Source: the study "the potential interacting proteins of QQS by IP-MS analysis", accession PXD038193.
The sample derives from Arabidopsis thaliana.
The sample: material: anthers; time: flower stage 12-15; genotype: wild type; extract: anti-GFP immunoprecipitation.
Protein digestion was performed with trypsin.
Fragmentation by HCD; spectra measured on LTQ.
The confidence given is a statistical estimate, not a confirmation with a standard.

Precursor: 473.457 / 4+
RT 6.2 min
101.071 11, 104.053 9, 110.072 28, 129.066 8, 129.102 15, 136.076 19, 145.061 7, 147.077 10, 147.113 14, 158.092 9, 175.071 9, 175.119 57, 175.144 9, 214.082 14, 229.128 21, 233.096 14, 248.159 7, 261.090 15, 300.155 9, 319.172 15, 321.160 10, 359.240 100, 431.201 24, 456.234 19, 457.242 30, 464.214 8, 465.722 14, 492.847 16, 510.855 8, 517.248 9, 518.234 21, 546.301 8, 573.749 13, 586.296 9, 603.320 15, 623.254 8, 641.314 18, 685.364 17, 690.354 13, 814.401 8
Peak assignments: 101.071 Imm-Q; 110.072 Imm-H; 136.076 Imm-Y; 158.092 a(2); 175.119 y(1); 319.172 y(3); 321.160 y(6)(2+); 431.201 y(8)(2+); 456.234 y(4); 518.234 y(10)(2+); 573.749 y(11)-17(2+); 623.254 b(7)-18; 641.314 y(6)
Peptide candidates:
1. GQHSSGSSQSSGYGQHGSR [probable]
Mods: none | Cleavages seen: 6 of 18 | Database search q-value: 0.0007 | Termini: one end was not made by the enzyme | Residues the ladder does not order: G1-Q9, G12-Y13, G14-Q15, G17-S18